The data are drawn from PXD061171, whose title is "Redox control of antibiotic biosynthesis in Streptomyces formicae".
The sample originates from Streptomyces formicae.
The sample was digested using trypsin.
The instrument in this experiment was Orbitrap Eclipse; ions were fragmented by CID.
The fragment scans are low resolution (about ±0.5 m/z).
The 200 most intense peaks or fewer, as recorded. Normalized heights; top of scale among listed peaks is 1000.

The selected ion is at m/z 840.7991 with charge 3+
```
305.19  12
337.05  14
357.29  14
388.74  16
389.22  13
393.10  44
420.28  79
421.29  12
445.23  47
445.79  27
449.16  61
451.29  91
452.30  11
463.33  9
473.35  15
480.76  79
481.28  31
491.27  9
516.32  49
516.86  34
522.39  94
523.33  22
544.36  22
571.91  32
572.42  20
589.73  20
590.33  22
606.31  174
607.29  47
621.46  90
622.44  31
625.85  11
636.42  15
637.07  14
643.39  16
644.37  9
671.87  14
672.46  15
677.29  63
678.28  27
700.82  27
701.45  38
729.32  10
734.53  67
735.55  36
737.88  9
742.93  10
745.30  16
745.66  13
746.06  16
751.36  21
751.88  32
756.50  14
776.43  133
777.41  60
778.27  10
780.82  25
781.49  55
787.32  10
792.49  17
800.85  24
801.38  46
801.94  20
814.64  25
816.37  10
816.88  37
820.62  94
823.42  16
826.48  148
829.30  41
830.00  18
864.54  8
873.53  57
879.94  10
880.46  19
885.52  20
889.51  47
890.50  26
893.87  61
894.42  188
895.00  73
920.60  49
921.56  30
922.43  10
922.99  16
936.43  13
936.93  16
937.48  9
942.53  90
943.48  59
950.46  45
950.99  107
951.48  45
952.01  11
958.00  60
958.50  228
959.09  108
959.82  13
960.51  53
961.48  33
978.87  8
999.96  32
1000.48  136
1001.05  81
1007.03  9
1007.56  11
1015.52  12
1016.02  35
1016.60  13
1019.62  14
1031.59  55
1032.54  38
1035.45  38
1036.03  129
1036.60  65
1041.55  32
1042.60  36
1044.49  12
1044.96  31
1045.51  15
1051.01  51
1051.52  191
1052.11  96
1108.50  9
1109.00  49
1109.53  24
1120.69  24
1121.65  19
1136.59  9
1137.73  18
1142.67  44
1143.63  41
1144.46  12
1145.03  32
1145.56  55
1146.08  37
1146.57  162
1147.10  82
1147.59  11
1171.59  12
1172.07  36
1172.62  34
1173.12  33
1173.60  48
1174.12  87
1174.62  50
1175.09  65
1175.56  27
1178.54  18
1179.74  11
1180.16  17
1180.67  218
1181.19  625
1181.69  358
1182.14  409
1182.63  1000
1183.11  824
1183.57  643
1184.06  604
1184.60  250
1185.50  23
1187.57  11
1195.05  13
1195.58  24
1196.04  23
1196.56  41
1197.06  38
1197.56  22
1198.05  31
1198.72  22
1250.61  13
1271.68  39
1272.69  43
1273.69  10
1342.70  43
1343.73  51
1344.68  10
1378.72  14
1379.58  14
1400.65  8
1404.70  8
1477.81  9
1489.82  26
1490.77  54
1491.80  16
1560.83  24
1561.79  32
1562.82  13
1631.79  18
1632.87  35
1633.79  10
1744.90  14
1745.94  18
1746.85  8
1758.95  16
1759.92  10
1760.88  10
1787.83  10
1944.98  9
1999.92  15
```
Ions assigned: none made
Proposed peptides: unknown